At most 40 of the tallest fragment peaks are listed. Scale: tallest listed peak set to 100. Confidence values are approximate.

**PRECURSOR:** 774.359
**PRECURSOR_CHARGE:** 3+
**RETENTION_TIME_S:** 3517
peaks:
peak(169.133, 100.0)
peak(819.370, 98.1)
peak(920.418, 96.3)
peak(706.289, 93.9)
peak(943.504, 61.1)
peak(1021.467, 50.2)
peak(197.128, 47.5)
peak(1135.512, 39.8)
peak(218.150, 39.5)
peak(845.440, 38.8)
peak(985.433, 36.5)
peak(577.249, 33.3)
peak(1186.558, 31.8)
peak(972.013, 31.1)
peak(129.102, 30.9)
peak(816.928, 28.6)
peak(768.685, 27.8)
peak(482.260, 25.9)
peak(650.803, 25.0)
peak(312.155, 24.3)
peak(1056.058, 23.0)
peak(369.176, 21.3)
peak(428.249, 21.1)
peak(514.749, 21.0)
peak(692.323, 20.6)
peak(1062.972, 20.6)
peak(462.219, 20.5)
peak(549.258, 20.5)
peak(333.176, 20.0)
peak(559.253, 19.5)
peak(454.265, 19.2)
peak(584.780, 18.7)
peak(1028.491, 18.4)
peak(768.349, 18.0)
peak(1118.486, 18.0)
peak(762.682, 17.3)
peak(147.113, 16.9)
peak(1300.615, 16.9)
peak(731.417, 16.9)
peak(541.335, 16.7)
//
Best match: PVDGIKESSDSANTTIEDEDAK - 0.99
Modified residues: none
Molecular formula: C94H153N25O43
Theoretical neutral mass: 2320.0554 Da
Backbone bonds with an ion: 15 of 21
Protein match: Calcium/calmodulin-dependent protein kinase type II subunit beta (CAMK2B, Q13554)
Taxon: Homo sapiens
Cleavage: one end was not made by the enzyme
Order taken from the database: P1-V2, K6-D10, S11-A12
Identified fragments: 147.113 -> y1, 218.150 -> y2, 333.176 -> y3, 462.219 -> y4, 577.249 -> y5, 706.289 -> y6, 819.370 -> y7, 920.418 -> y8, 1021.467 -> y9, 1135.512 -> y10, 1062.972 -> y20++, 197.128 -> b2, 312.155 -> b3, 369.176 -> b4, 482.260 -> b5, 1028.491 -> b10, 514.749 -> b10++, 1186.558 -> b12, 650.803 -> b13++, 129.102 -> y1-H2O, 1118.486 -> y10-NH3, 559.253 -> y10-H2O++, 549.258 -> b11-H2O++, 584.780 -> b12-H2O++, 692.323 -> b14-H2O++, 169.133 -> a2, 454.265 -> a5, 768.349 -> parent-H2O+++, 768.685 -> parent-NH3+++, 428.249 -> internal GIKE

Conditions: The biological source of the sample is Homo sapiens. Sample conditions: material: brain; extract: sarkosyl-insoluble fraction; method: label-free LC-MS/MS, Q Exactive Plus. Proteins were subjected to digestion with trypsin. The peptide ions were fragmented by HCD.